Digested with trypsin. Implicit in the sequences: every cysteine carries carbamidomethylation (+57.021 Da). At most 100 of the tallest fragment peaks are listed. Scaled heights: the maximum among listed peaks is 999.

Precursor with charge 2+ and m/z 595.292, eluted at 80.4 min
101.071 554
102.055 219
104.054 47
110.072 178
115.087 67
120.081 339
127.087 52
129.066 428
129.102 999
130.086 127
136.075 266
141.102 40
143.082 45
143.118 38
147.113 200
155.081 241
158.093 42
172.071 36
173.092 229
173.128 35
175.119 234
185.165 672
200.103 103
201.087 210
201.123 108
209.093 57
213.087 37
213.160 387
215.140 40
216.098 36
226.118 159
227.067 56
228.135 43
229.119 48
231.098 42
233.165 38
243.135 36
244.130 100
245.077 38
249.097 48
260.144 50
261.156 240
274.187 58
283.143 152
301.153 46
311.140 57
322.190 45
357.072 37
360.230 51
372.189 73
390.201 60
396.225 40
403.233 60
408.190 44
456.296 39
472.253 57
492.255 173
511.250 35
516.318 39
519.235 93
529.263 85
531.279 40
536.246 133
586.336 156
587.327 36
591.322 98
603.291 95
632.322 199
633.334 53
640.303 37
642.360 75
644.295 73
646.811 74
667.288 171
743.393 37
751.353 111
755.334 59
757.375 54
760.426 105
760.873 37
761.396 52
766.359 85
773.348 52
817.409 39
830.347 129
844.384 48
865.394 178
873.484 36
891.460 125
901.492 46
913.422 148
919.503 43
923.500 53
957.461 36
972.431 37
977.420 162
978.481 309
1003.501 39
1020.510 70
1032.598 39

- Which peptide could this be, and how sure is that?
  VIFYMGAM[Oxidation]NK [very high]

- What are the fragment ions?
  y1-H2O	129.102
a2	185.165
b2	213.160
Imm-F	120.081
Imm-Y	136.075
y2	261.156
y1	147.113
y6	667.288
y8	977.420
y8-CH4SO	913.422
y5	536.246
y7	830.347
y1-NH3	130.086
y2-NH3	244.130
y6-CH4SO	603.291
y5-CH4SO	472.253
b3	360.230
Imm-M	104.054
y3	408.190
Looks chimeric with: GAAEDGDKLDIGNTEMKLEENK (4+), giving b2 129.066, b3 200.103, y3 390.201, y5 632.322, y7 891.460, b10 972.431